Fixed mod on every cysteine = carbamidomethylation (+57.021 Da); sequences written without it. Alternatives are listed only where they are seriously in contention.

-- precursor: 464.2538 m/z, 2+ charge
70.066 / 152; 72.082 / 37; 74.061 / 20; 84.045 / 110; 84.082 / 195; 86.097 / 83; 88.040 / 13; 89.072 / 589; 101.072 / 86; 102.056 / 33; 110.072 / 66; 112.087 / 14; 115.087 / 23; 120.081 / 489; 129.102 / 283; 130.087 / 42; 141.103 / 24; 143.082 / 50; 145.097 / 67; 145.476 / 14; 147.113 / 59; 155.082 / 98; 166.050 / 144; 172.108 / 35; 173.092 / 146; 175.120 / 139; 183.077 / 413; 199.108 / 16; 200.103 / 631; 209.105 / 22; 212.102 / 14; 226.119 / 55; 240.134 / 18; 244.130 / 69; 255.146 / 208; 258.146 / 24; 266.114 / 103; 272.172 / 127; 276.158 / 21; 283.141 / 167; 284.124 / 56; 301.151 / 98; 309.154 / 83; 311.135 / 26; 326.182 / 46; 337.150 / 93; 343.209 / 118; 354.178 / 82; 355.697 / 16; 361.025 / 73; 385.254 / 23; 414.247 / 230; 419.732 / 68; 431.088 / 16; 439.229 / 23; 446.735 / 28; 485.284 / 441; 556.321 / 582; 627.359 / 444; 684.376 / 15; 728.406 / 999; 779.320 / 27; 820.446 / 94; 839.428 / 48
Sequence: AQTAAAAAPR
ID confidence: very strong
Elemental formula: C38H66N14O13
Calculated mass: 926.4934 Da
Precursor error: -0.4 ppm
Share of listed intensity explained: 67%
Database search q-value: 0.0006
Protein match: Succinate dehydrogenase [ubiquinone] iron-sulfur subunit, mitochondrial (Sdhb, Q9CQA3)
Residues: 31-40
Taxon: Mus musculus
Precursor neutral mass: 926.493 Da
Specificity: one end was not made by the enzyme
Peak identities: [(728.406, "y(8)"), (200.103, "b(2)"), (556.321, "y(6)"), (627.359, "y(7)"), (485.284, "y(5)"), (183.077, "b(2)-NH3"), (414.247, "y(4)"), (255.146, "y(2)-NH3"), (283.141, "b(3)-H2O"), (70.066, "immonium P"), (173.092, "internal TA"), (175.120, "y(1)"), (272.172, "y(2)"), (343.209, "y(3)"), (84.045, "immonium Q-NH3"), (155.082, "internal TA-H2O"), (301.151, "b(3)"), (101.072, "immonium Q"), (354.178, "b(4)-H2O"), (244.130, "internal TAA"), (419.732, "y(9)-H2O++"), (145.097, "internal TA-CO"), (284.124, "b(3)-NH3"), (226.119, "internal TAA-H2O"), (143.082, "internal AA"), (326.182, "y(3)-NH3"), (172.108, "a(2)"), (115.087, "internal AA-CO"), (74.061, "immonium T"), (240.134, "internal AAP"), (355.697, "y(8)-H2O++"), (112.087, "immonium R-NH3")]

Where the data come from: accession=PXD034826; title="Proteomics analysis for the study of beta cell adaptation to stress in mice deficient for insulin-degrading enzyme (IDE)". Sample source (organism): Mus musculus. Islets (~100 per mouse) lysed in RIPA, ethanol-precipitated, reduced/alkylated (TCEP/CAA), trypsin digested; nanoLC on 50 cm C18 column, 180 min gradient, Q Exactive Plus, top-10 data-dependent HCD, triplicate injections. Sample details: strain: NOD; material: pancreatic islets. Digested with trypsin. Peaks come from MaxQuant's processed lists, in which most multiply charged fragments are given as 1+.